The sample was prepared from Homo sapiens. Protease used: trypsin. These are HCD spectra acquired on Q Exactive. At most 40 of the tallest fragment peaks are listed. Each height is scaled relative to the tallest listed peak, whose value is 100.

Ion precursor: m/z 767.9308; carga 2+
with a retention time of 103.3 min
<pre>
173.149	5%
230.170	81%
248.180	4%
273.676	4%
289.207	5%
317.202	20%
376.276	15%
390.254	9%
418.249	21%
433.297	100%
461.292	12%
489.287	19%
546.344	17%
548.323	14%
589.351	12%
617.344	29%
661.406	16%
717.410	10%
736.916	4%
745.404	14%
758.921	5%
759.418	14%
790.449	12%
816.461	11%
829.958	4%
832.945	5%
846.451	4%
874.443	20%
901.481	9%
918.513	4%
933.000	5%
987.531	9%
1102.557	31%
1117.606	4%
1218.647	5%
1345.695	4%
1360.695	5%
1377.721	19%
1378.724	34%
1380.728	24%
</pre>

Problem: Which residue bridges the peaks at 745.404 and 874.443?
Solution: A difference of 129.039 is observed; it matches glutamate (E), residue mass 129.043.

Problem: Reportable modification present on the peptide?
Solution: Affirmative: a TMT 6/10/11-plex tag on the N-terminus and a TMT 6/10/11-plex tag on K10.

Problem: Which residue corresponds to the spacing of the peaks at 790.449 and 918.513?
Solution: The separation is 128.064, consistent with glutamine (Q) at residue mass 128.059.

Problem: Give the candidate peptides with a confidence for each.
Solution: (+229.16)-STAQQELDGK(+229.16)
Match confidence: 0.99
Not ruled out: none found

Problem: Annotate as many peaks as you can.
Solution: 230.170 cleaved tag | 289.207 a1 | 317.202 b1 | 376.276 y1 | 390.254 a2 | 418.249 b2 | 433.297 y2 | 461.292 a3 | 489.287 b3 | 548.323 y3 | 589.351 a4 | 617.344 b4 | 661.406 y4 | 717.410 a5 | 745.404 b5 | 758.921 precursor-H2O^2+ | 759.418 precursor-NH3^2+ | 790.449 y5 | 846.451 a6 | 874.443 b6 | 901.481 y6-NH3 | 918.513 y6 | 987.531 b7 | 1102.557 b8 | 1117.606 y8 | 1218.647 y9